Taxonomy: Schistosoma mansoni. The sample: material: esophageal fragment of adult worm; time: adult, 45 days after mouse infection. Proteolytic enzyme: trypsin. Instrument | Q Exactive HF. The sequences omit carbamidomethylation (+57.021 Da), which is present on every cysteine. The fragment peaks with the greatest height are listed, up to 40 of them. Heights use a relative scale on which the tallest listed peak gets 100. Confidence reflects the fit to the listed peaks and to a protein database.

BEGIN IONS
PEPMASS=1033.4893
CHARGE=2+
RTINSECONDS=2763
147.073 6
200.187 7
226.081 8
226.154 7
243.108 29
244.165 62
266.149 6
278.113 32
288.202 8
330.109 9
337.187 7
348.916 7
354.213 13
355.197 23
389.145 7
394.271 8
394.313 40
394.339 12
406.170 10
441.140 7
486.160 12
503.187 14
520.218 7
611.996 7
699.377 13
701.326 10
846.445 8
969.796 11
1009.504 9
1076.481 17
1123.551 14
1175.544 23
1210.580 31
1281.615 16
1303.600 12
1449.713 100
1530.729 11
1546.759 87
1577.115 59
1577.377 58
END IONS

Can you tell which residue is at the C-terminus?
Lysine, i.e. K.

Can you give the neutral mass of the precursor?
(m/z − 1.00728) × 2 = 2064.964 Da.

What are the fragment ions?
226.15 [y_2-H2O], 243.11 [internal NQ], 244.17 [y_2], 266.15 [internal PPA], 278.11 [b_2], 337.19 [internal PPAA], 354.21 [y_3-H2O], 355.20 [y_3-NH3], 389.15 [b_3-NH3], 406.17 [b_3], 503.19 [b_4-NH3], 520.22 [b_4], 699.38 [y_6], 846.45 [y_7], 1009.50 [y_8], 1123.55 [y_9], 1210.58 [y_10], 1281.62 [y_11], 1449.71 [y_13], 1546.76 [y_14]

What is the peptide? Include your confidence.
YNQNPPAASNYFNNVQPK (confident, 99%)

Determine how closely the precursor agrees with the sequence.
The calculated m/z equals 1033.4900; accordingly, the error equals -0.6 ppm.

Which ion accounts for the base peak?
The annotation at m/z 1449.713 is y_13, which stands for the last 13 residues (PAASNYFNNVQPK), charge 1+.